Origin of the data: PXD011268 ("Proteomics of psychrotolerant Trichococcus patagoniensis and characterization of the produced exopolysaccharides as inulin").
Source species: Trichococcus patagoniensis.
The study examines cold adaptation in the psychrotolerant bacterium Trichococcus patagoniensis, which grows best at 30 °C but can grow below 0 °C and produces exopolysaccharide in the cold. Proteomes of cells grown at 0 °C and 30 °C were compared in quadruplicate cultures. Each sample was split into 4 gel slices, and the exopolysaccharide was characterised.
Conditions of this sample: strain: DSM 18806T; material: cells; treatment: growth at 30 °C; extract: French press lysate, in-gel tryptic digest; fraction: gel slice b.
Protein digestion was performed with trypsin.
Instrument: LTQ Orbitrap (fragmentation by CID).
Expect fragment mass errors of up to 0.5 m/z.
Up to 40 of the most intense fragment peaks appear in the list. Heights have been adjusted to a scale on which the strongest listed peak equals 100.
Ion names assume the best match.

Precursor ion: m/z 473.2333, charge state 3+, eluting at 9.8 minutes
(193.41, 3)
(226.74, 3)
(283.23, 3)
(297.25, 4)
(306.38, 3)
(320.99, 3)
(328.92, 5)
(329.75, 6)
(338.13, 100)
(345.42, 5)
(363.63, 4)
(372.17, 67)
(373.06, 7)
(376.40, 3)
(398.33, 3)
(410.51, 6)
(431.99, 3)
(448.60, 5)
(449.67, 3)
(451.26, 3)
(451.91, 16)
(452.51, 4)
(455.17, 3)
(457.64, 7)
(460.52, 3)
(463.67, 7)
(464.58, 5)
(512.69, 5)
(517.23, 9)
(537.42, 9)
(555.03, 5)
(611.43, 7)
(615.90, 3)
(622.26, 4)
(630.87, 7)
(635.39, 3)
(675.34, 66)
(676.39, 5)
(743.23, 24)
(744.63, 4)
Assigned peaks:
* 517.23 = y5
* 743.23 = y7 +PE
* 372.17 = y7++
* 675.34 = b5
* 338.13 = b5++
* 451.26 = b7++ +PE
* 537.42 = b9++ +GD
* 622.26 = b11++ +LG
* 676.39 = b5 isotope
Proposed peptide: M(+15.99)RKQDPEGDLGR (0.99)
Mods: oxidation on M1 | Calculated mass: 1416.6780 Da | Error: +0.1 ppm | Backbone bonds with an ion: 4 of 11 | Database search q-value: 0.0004 | Organism: Trichococcus patagoniensis | Precursor neutral mass: 1416.678 Da